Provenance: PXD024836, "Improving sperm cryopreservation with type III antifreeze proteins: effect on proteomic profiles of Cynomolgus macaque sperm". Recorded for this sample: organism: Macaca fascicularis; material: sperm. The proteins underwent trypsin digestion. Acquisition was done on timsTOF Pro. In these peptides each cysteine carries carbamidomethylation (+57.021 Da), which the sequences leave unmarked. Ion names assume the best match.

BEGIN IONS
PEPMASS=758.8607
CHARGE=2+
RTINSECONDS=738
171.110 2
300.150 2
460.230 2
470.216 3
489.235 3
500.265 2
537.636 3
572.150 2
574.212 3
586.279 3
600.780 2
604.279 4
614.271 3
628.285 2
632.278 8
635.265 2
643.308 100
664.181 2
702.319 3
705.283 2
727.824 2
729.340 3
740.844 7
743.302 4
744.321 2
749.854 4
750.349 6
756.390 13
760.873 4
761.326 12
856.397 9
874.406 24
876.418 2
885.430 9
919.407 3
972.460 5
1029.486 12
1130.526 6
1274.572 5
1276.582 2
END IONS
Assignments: 643.31 is y6, 874.41 is b9, 756.39 is y7, 1029.49 is y10, 761.33 is b8, 856.40 is b9-H2O, 885.43 is y8, 632.28 is b7, 750.35 is precursor-NH3(2+), 1130.53 is y11, 972.46 is y9, 1274.57 is y13, 749.85 is precursor-H2O(2+), 743.30 is b8-H2O, 489.24 is y4, 702.32 is y14(2+), 470.22 is b5-H2O, 614.27 is b7-H2O, 300.15 is b3
Best match: LEGSTGSEIPGNEAR
Match probability: 99%
Monoisotopic mass: 1515.7165 Da; Precursor mass error: -6.4 ppm; Matched intensity: 80%; Bonds covered: 10 of 14; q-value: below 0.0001